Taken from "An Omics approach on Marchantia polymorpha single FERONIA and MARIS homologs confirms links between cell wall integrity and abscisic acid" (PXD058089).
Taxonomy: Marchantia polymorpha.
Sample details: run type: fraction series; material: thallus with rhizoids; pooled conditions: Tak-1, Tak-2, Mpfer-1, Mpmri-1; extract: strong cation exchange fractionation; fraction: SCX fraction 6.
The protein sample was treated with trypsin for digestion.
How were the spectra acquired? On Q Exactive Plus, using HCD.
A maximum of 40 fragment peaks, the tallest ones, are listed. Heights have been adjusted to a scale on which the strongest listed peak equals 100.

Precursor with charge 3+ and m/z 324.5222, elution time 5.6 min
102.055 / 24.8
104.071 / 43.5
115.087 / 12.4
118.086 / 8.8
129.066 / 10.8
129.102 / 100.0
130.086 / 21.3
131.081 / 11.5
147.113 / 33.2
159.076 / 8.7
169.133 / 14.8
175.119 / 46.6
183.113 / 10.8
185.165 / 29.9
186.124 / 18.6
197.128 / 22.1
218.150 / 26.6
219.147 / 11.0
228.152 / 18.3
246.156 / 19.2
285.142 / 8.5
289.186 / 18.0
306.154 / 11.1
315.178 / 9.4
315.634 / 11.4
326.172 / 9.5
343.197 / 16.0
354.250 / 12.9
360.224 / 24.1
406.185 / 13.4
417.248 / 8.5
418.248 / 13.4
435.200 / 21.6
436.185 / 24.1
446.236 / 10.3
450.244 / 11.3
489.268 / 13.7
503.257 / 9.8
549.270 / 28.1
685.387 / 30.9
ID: TGKPVEAAAK
How sure: 0.99
PTMs: none | Chemical formula: C42H74N12O14 | Monoisotopic mass: 970.5447 Da | Share of listed intensity explained: 42% | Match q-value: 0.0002 | Protein: Actin-related protein 4 (AXG93_4685s1000, A0A176WKC8) | Position in protein: 69-78
Peak labels: {"imm. E": 102.055, "y1-H2O": 129.102, "y1-NH3": 130.086, "a2": 131.081, "y1": 147.113, "b2": 159.076, "y2": 218.150, "y3": 289.186, "int(PVE)": 326.172, "y7(2+)": 343.197, "y4": 360.224, "y5": 489.268, "y7": 685.387}